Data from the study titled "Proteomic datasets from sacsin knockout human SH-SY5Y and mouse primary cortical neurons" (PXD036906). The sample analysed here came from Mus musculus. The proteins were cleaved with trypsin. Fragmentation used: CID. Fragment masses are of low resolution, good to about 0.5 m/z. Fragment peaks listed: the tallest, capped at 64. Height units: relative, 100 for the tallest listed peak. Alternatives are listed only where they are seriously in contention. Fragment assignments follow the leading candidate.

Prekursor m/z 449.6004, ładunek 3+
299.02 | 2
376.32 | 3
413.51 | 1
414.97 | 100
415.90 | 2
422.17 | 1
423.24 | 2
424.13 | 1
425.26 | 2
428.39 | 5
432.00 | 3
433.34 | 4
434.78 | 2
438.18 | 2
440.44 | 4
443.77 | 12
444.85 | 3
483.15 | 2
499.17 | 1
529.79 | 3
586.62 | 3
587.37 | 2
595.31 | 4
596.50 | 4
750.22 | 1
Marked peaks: y5 (596.50), b9(2+) (529.79), precursor-H2O(3+) (443.77)
Peptide candidates:
1. [TMT6plex]-RGGPPGPPINR | 99%
Mods: a TMT 6/10/11-plex tag on the N-terminus; Theoretical neutral mass: 1345.7782 Da; Mass error: +0.9 ppm; Matched intensity: 11%; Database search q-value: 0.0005; Organism: Mus musculus; Observed mass: 1345.779 Da; Order not fixed by the main ion series: R1-G6, P7-I9, N10-R11